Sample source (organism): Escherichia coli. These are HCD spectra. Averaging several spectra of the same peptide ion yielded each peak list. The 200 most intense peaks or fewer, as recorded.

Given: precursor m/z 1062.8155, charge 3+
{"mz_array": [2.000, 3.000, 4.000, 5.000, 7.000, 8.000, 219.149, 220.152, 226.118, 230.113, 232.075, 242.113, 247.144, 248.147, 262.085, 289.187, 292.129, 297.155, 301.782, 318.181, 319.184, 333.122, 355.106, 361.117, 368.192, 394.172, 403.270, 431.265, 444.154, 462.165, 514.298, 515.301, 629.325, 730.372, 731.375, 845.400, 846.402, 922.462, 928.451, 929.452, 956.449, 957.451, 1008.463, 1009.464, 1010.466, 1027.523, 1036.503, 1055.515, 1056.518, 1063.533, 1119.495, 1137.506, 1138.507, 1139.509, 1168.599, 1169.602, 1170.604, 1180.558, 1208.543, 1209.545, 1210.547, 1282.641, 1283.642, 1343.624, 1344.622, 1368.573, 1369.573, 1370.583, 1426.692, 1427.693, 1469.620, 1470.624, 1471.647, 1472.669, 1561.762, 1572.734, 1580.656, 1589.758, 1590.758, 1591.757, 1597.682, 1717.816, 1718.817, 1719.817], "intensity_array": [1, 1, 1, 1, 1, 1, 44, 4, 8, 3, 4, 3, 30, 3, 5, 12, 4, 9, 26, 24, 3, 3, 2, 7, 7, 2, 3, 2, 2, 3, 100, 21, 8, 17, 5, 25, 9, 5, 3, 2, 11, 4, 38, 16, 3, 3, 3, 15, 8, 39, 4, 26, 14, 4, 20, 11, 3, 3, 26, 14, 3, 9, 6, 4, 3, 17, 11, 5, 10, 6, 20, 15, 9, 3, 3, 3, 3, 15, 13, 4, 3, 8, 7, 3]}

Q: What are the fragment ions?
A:
* 514.298 = y5+
* 219.149 = a2+
* 1008.463 = y9+
* 247.144 = b2+
* 1208.543 = y11+
* 1137.506 = y10+
* 845.400 = y8+
* 318.181 = b3+
* 515.301 = y5+ M+1
* 1469.620 = y13+
* 1168.599 = b11+
* 1368.573 = y12+
* 730.372 = y7+
* 1009.464 = y9+ M+1
* 1055.515 = b10+
* 1589.758 = b15+
* 1470.624 = y13+ M+1
* 1209.545 = y11+ M+1
* 1138.507 = y10+ M+1
* 1590.758 = b15+ M+1
* 289.187 = y3+
* 1169.602 = b11+ M+1
* 956.449 = b9+
* 1369.573 = y12+ M+1
* 1426.692 = b14+
* 1282.641 = b12+
* 1471.647 = y13+ M+2
* 846.402 = y8+ M+1
* 297.155 = internal PQA
* 226.118 = internal PQ
* 629.325 = y6+
* 1717.816 = b16+
* 1056.518 = b10+ M+1
* 1718.817 = b16+ M+1
* 361.117 = internal C(+57.02)AE
* 368.192 = internal PQAA
* 1427.693 = b14+ M+1
* 1283.642 = b12+ M+1
* 262.085 = internal TC(+57.02)
* 731.375 = y7+ M+1
* 1370.583 = y12+ M+2
* 957.451 = b9+ M+1
* 220.152 = a2+ M+1
* 1591.757 = b15+ M+2
* 1119.495 = y10-H2O+
* 292.129 = internal YQ
* 1139.509 = y10+ M+2
* 232.075 = internal C(+57.02)A
* 1210.547 = y11+ M+2
* 1561.762 = a15+
* 462.165 = internal TC(+57.02)AE
* 1572.734 = b15-NH3+
* 1010.466 = y9+ M+2
* 1472.669 = y13+ M+3
* 1580.656 = y14-NH3+
* 928.451 = a9+
* 333.122 = internal TC(+57.02)A
* 230.113 = internal QT
* 1597.682 = y14+
* 248.147 = b2+ M+1
* 1027.523 = a10+
* 319.184 = b3+ M+1
* 1719.817 = b16+ M+2
* 1170.604 = b11+ M+2
* 403.270 = a4+
* 929.452 = a9+ M+1
* 431.265 = b4+

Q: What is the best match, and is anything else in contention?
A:
* FVALDDTGHVINSGYQTC(+57.02)AEYDTDPQAAK (0.99)